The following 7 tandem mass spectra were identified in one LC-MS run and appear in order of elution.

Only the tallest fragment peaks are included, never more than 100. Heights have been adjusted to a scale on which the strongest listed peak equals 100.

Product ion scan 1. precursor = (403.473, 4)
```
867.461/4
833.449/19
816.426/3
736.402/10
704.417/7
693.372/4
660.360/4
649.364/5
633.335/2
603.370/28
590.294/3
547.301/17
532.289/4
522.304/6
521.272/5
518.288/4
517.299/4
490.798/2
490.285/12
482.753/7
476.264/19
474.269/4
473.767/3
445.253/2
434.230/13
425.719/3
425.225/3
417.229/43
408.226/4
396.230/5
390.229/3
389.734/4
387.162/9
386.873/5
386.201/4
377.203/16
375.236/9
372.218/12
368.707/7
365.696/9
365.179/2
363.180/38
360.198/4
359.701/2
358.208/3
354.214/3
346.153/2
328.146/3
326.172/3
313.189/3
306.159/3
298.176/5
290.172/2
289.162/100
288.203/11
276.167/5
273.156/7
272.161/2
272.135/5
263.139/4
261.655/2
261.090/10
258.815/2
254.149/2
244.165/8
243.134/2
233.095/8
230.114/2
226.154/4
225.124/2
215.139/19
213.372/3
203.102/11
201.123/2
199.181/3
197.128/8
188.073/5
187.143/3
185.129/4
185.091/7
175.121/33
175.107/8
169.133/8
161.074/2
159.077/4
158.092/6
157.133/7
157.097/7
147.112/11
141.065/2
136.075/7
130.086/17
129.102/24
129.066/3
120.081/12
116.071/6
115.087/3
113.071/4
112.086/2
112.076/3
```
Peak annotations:
y1 +R: 175.121
y2 +M: 306.159
y3 +G: 363.180
y4 +L: 476.264
y5 +A: 547.301
y7++ +PV: 372.218
b6: 736.402
b6++: 368.707
b7 +M: 867.461
b7++: 434.230
b8++ +P: 482.753
b9++ +V: 532.289
y1-NH3: 158.092
y3-NH3: 346.153
b4-NH3: 490.285
b6-H2O++: 359.701
b6-NH3++: 360.198
b7-H2O++: 425.225
b7-NH3++: 425.719
imm(R-NH3): 112.086
First choice: LKQHTQMPVALGMR selected as M+1
Confidence: very high, 99%
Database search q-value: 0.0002
Neutral mass: 1609.863 Da (M+1 peak)
Stretches of unproven order: L1-Q6

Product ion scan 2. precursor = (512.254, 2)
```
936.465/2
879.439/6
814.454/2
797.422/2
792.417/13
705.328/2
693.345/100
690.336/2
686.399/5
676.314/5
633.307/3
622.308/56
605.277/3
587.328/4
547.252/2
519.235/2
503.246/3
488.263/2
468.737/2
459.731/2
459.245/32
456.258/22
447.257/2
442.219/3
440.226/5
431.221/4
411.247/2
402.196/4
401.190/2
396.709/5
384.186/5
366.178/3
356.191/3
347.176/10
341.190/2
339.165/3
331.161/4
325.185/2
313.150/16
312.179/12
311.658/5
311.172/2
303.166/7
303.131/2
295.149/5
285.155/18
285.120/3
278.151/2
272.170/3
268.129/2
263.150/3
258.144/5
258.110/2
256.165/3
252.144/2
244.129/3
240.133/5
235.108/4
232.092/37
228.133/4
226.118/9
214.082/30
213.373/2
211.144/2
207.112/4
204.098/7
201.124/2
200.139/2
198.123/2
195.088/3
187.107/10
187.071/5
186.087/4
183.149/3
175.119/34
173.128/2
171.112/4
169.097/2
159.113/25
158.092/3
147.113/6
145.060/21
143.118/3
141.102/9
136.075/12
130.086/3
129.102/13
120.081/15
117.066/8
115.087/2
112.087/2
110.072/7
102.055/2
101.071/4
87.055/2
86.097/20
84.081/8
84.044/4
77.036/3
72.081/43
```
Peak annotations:
y1 +R: 175.119
y2 +H: 312.179
y3 +F: 459.245
y4 +Y: 622.308
y4++: 311.658
y5 +A: 693.345
y5++: 347.176
y6 +V: 792.417
y6++: 396.709
y7 +S: 879.439
y7++: 440.226
y8 +G: 936.465
y8++: 468.737
b2 +SG: 145.060
b3 +S: 232.092
b4 +V: 331.161
b5 +A: 402.196
y1-NH3: 158.092
y2-NH3: 295.149
y3-NH3: 442.219
y4-NH3: 605.277
y5-NH3: 676.314
y7-H2O++: 431.221
y8-H2O++: 459.731
b3-H2O: 214.082
b4-H2O: 313.150
b5-H2O: 384.186
b6-H2O: 547.252
a2: 117.066
a3: 204.098
a4: 303.166
precursor-H2O++: 503.246
int. VA-CO: 143.118
int. SV-CO: 159.113
int. SV-H2O: 169.097
int. VA: 171.112
int. SV: 187.107
int. AY-CO: 207.112
int. GSV-H2O: 226.118
int. AY: 235.108
int. SVA-H2O: 240.133
int. GSV: 244.129
int. SVA: 258.144
int. AYFH: 519.235
imm(V): 72.081
imm(H): 110.072
imm(R-NH3): 112.087
imm(F): 120.081
imm(Y): 136.075
First choice: SGSVAYFHR
Confidence: very high, 99%
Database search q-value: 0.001
Neutral mass: 1022.493 Da
Stretches of unproven order: none

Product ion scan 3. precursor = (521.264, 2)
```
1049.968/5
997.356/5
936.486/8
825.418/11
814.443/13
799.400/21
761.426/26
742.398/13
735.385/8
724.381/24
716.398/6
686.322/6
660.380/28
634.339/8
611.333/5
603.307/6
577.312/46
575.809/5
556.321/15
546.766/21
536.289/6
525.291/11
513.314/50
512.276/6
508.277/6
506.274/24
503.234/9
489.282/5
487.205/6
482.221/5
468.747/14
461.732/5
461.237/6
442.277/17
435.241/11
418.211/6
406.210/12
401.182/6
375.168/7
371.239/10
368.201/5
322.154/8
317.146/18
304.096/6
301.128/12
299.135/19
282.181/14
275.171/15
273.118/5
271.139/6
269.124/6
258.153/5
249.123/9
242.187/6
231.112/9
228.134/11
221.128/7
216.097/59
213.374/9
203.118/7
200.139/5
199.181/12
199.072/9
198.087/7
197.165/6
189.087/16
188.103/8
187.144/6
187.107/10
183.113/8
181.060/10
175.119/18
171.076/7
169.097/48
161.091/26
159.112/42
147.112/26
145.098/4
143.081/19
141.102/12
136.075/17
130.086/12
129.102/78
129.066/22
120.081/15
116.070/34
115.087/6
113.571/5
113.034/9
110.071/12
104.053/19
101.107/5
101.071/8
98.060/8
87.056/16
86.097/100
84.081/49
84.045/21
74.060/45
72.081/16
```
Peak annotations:
y1 +R: 175.119
y2 +M(+15.99): 322.154
y3 +I: 435.241
y4 +A: 506.274
y5 +A: 577.312
y6 +F: 724.381
b2 +TN: 216.097
b3 +T: 317.146
y3-CH4SO: 371.239
y3-NH3: 418.211
y4-CH4SO: 442.277
y5-CH4SO: 513.314
y6-CH4SO: 660.380
y7-CH4SO: 761.426
y8-H2O++: 461.237
b2-H2O: 198.087
b2-NH3: 199.072
b3-H2O: 299.135
a1: 74.060
a2: 188.103
imm(L/I): 86.097
imm(N): 87.056
imm(M): 104.053
imm(F): 120.081
First choice: TNTFAAIM(+15.99)R selected as M+1
Confidence: very high, 99%
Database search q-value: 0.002
Neutral mass: 1040.513 Da (M+1 peak)
Stretches of unproven order: T1-N2

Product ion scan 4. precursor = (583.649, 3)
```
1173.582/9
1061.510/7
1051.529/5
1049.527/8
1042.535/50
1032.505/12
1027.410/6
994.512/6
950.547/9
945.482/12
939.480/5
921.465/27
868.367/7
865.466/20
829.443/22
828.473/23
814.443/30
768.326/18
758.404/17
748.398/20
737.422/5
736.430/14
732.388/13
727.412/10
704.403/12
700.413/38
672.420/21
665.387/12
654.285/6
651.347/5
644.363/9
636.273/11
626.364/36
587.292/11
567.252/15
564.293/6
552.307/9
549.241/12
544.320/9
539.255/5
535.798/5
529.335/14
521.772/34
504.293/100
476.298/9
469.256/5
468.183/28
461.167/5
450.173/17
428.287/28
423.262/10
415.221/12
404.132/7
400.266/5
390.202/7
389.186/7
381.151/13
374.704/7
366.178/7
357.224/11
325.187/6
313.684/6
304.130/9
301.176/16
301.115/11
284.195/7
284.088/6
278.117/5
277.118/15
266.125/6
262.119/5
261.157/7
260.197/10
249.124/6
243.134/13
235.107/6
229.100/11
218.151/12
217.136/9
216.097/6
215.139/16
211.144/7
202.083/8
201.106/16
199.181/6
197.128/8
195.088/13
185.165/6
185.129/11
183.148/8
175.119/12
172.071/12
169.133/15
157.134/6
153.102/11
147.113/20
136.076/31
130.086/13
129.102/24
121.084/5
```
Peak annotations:
y1 +K: 147.113
y2 +A: 218.151
y4 +PI: 428.287
y5 +T: 529.335
y6 +N(+0.98): 644.363
y7 +N: 758.404
y8 +Y: 921.465
y9 +Q: 1049.527
b3 +RSI: 357.224
b4 +F: 504.293
b5++ +P: 301.176
b6 +V: 700.413
b7 +Q: 828.473
y1-H2O: 129.102
y1-NH3: 130.086
y9-NH3: 1032.505
a4: 476.298
a6: 672.420
int. PVQ: 325.187
imm(Y): 136.076
First choice: RSIFPVQYNN(+0.98)TPIAK
Confidence: high, 95%
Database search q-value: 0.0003
Neutral mass: 1747.925 Da
Stretches of unproven order: R1-I3, P12-I13

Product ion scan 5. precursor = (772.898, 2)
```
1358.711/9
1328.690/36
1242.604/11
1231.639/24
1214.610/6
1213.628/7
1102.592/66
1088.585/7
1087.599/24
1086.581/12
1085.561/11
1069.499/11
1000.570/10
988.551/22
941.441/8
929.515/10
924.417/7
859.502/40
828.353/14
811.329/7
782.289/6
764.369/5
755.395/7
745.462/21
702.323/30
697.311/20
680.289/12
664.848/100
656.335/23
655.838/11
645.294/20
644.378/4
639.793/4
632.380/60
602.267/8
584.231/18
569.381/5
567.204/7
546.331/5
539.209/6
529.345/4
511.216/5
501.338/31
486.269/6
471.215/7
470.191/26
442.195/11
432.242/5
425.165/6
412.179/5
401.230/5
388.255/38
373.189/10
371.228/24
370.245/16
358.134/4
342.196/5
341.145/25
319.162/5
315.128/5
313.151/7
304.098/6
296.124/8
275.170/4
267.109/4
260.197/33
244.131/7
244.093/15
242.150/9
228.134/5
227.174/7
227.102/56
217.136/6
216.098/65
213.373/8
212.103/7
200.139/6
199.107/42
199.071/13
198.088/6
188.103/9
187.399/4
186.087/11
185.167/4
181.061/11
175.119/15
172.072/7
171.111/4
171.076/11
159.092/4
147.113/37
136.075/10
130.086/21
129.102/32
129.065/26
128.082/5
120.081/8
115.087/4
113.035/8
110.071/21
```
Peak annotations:
y1 +K: 147.113
y2 +L: 260.197
y3 +Q: 388.255
y4 +I: 501.338
y5 +M: 632.380
y6 +I: 745.462
y7 +N: 859.502
y8 +E: 988.551
y9 +N: 1102.592
y10 +E: 1231.639
y11 +P: 1328.690
y11++: 664.848
b2 +TN: 216.098
b3 +P: 313.151
b4 +E: 442.195
y1-H2O: 129.102
y1-NH3: 130.086
y3-H2O: 370.245
y3-NH3: 371.228
y8-NH3++: 486.269
y9-NH3: 1085.561
y10-H2O: 1213.628
y10-NH3: 1214.610
y11-H2O++: 655.838
y11-NH3++: 656.335
b2-H2O: 198.088
b2-NH3: 199.071
b3-NH3: 296.124
b4-NH3: 425.165
b5-NH3: 539.209
b7-NH3: 782.289
a2: 188.103
int. PE-CO: 199.107
int. NI-CO: 200.139
int. NP: 212.103
int. PE: 227.102
int. NI: 228.134
int. IQ: 242.150
int. EN: 244.093
int. NPE: 341.145
int. NEN: 358.134
int. MIQ: 373.189
int. PENE: 470.191
int. PENEN: 584.231
int. PENENI: 697.311
First choice: TNPENENIMIQLK selected as M+1
Confidence: very high, 99%
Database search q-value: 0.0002
Neutral mass: 1543.781 Da (M+1 peak)
Stretches of unproven order: T1-N2

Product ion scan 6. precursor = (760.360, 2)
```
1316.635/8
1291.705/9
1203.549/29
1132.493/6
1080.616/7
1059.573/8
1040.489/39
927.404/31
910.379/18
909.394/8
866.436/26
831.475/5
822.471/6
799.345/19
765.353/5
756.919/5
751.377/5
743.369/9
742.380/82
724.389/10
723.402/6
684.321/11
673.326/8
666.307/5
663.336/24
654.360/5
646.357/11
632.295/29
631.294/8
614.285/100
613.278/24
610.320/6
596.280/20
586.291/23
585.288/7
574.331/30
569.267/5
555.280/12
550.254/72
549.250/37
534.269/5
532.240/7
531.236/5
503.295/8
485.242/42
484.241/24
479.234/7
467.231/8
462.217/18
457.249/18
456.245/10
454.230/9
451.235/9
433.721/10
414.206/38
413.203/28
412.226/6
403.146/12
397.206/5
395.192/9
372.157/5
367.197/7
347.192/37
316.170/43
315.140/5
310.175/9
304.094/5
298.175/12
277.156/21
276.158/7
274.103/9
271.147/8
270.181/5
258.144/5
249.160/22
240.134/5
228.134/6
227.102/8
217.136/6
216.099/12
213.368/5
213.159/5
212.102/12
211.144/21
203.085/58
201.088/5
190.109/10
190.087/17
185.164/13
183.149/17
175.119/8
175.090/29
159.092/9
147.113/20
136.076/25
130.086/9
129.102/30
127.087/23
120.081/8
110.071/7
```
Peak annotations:
y1 +K: 147.113
y2 +Y: 310.175
y3 +S: 397.206
y4 +G: 454.230
y5 +T: 555.280
y6 +E: 684.321
y7 +D: 799.345
y8 +Q: 927.404
y9 +I: 1040.489
y10 +Y: 1203.549
y11 +L: 1316.635
b2 +AM: 203.085
b3 +L: 316.170
b4 +Y: 479.234
y1-H2O: 129.102
y1-NH3: 130.086
y6-H2O: 666.307
y8-H2O: 909.394
y8-NH3: 910.379
a2: 175.090
a4: 451.235
int. DETG: 403.146
imm(Y): 136.076
First choice: AMLYIQDETGSYK selected as M+1
Confidence: very high, 99%
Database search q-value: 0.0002
Neutral mass: 1518.705 Da (M+1 peak)
Stretches of unproven order: A1-M2

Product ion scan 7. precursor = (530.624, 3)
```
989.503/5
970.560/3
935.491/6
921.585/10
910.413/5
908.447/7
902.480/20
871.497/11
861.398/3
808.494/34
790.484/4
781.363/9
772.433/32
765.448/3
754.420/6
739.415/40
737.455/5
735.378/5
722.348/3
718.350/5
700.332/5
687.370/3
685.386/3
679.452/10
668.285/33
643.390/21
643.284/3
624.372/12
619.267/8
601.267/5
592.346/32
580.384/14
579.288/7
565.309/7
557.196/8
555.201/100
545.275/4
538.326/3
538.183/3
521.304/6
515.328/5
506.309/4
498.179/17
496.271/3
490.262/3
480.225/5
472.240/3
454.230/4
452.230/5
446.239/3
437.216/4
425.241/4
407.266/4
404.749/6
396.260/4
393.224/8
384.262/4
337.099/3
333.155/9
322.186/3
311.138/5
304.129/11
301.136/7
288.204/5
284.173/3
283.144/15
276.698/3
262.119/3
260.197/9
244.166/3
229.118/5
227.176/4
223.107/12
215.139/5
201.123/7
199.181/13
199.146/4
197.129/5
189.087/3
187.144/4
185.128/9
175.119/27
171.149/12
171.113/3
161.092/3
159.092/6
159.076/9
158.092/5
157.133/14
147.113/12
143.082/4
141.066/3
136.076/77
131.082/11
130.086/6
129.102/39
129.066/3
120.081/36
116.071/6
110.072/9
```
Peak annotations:
y1 +R: 175.119
y2 +I: 288.204
y4 +NL: 515.328
y6 +GA: 643.390
y7 +E: 772.433
y8 +V: 871.497
y9 +V: 970.560
b2 +LA: 185.128
b5 +DAT: 472.240
b6 +M(+15.99): 619.267
b7 +V: 718.350
y1-NH3: 158.092
y3-NH3: 384.262
y7-H2O: 754.420
b5-H2O: 454.230
b6-H2O: 601.267
b7-H2O: 700.332
a2: 157.133
First choice: LADATM(+15.99)VVEGANLIR selected as M+1
Confidence: high, 90%
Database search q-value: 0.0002
Neutral mass: 1588.850 Da (M+1 peak)
Stretches of unproven order: L1-A2, D3-T5, G10-A11, N12-L13

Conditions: Sample from Maribacter sp. MAR_2009_72. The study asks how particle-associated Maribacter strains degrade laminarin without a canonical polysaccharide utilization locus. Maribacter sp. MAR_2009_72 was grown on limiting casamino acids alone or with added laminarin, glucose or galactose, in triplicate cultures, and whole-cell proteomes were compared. The proteins were cleaved with trypsin. Instrument = Q Exactive HF; fragmentation = HCD.